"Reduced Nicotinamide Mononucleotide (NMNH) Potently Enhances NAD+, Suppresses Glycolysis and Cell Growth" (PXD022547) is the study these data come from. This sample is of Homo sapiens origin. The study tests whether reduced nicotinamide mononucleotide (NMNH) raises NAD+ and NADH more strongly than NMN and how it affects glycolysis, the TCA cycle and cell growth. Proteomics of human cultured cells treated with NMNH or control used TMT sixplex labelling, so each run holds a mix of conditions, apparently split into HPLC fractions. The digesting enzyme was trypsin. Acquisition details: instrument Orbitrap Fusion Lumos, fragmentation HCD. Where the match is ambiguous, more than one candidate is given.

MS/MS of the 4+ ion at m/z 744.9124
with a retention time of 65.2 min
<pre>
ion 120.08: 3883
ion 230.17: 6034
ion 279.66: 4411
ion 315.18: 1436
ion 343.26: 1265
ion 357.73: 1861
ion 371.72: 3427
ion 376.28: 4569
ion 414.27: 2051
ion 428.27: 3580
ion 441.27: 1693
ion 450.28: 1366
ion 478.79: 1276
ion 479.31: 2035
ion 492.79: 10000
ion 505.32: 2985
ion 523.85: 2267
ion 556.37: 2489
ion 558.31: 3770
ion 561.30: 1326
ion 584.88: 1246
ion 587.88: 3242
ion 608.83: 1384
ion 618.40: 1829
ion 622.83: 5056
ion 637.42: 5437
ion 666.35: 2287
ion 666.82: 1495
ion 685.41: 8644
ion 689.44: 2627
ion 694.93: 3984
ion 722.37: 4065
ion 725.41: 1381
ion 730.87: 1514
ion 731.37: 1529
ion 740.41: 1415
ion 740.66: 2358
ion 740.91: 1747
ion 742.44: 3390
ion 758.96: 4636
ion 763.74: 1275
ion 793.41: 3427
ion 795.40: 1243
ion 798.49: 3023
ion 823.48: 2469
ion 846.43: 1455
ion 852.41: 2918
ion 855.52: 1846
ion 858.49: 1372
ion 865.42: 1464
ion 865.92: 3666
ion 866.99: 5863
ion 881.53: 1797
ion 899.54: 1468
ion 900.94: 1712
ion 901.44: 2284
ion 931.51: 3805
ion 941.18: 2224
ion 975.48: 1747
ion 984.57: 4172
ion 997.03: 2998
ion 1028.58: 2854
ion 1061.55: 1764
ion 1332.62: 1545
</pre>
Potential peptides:
1) (+229.16)-RGDALIEMESEQDVQK(+229.16)ALEK(+229.16): 0.99
Mods: a TMT 6/10/11-plex tag on the N-terminus, a TMT 6/10/11-plex tag on K16 and a TMT 6/10/11-plex tag on K20 | Backbone bonds with an ion: 16 of 19 | Organism: Homo sapiens | Residues whose order the peaks leave open: R1-D3, M8-E9
Peak annotations: 230.17 cleaved tag | 279.66 b3(2+) | 315.18 b4(2+) | 371.72 b5(2+) | 376.28 y1 | 428.27 b6(2+) | 492.79 b7(2+) | 505.32 y2 | 523.85 y5(2+) | 587.88 y6(2+) | 618.40 y3 | 622.83 b9(2+) | 637.42 y7(2+) | 666.35 b10(2+) | 689.44 y4 | 694.93 y8(2+) | 725.41 b5-NH3 | 730.87 b11(2+) | 731.37 b11(2+) 13C | 740.41 precursor-H2O(4+) | 740.66 precursor-NH3(4+) | 740.91 precursor-NH3(4+) 13C | 742.44 b5 | 758.96 y9(2+) | 823.48 y10(2+) | 852.41 b13(2+) | 855.52 b6 | 866.99 y11(2+) | 984.57 b7 | 997.03 y13(2+) | 1061.55 y14(2+)